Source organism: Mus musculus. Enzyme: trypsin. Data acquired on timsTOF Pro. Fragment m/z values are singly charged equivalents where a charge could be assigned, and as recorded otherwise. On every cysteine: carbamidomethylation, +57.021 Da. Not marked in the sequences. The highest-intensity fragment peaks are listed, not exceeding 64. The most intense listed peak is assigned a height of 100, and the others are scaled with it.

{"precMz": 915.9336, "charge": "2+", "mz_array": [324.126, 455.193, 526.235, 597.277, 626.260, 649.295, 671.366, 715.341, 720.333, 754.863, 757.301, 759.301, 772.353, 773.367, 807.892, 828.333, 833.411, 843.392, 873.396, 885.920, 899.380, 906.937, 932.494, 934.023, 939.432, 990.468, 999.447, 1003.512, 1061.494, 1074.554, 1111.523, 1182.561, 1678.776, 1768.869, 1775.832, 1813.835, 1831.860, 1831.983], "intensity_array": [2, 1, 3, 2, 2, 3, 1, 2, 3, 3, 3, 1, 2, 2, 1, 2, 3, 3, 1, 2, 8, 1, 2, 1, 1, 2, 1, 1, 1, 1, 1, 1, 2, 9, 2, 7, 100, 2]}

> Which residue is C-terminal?
H, that is, histidine.

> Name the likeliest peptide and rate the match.
KDGGQYALVAACAAGGQGH, probability 0.99

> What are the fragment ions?
y3-NH3	324.126
y5	455.193
y6	526.235
y7	597.277
b6	649.295
b7	720.333
y8	757.301
y9	828.333
b8	833.411
y10	899.380
parent-H2O 2+	906.937
b9	932.494
b10	1003.512
b11	1074.554
y12	1111.523
y13	1182.561

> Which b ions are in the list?
b6, b7, b8, b9, b10 and b11.

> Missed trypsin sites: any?
1 in total, after K1.